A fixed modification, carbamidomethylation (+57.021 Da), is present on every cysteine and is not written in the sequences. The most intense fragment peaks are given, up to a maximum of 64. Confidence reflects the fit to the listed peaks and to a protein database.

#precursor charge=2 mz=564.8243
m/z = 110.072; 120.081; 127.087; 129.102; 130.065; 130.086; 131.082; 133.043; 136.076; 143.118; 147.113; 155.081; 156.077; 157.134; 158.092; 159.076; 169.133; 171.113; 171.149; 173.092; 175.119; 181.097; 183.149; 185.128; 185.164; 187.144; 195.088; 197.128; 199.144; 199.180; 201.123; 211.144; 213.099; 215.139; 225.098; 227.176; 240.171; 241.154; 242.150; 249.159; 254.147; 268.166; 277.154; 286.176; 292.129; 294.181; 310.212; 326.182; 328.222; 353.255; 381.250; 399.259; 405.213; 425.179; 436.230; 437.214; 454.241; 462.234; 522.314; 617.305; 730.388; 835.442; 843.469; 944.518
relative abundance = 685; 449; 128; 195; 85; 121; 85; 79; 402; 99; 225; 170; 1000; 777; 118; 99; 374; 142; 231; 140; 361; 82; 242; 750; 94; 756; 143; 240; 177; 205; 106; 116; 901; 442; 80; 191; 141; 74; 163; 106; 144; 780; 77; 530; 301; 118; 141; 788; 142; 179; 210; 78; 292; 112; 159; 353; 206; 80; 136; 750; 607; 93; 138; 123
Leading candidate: LATLLYQLGH
Match probability: 0.99
Formula: C53H85N13O14 | Share of listed intensity explained: 75% | Neutral mass: 1127.634 Da | Specificity: one end was not made by the enzyme
Assigned peaks:
| m/z | ion |
|---|---|
| 156.077 | y1 +H |
| 213.099 | y2 +G |
| 326.182 | y3 +L |
| 454.241 | y4 +Q |
| 617.305 | y5 +Y |
| 730.388 | y6 +L |
| 843.469 | y7 +L |
| 944.518 | y8 +T |
| 185.128 | b2 +LA |
| 286.176 | b3 +T |
| 399.259 | b4 +L |
| 195.088 | y2-H2O |
| 436.230 | y4-H2O |
| 437.214 | y4-NH3 |
| 268.166 | b3-H2O |
| 381.250 | b4-H2O |
| 157.134 | a2 |
| 143.118 | internal LG-CO |
| 155.081 | internal AT-H2O |
| 171.113 | internal LG |
| 173.092 | internal AT |
| 187.144 | internal TL-CO |
| 197.128 | internal TL-H2O |
| 199.180 | internal LL-CO |
| 215.139 | internal TL |
| 227.176 | internal LL |
| 242.150 | internal QL |
| 249.159 | internal LY-CO |
| 277.154 | internal LY |
| 292.129 | internal YQ |
| 310.212 | internal TLL-H2O |
| 328.222 | internal TLL |
| 405.213 | internal LYQ |
| 462.234 | internal YQLG |
| 110.072 | H immonium |
| 136.076 | Y immonium |

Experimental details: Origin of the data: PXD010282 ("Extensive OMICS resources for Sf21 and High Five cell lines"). Organisms in this study: Spodoptera frugiperda and Trichoplusia ni. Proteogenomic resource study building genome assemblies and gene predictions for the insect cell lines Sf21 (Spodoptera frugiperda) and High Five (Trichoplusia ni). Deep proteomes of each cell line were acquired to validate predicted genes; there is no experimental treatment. The sample: strain: Sf21; material: cells; extract: tryptic peptides, high pH reversed-phase prefractionated; method: MaxQuant Andromeda peak list, HCD FTMS. Proteins were proteolysed with trypsin. The software merged each recognised isotope cluster into one peak at charge 1.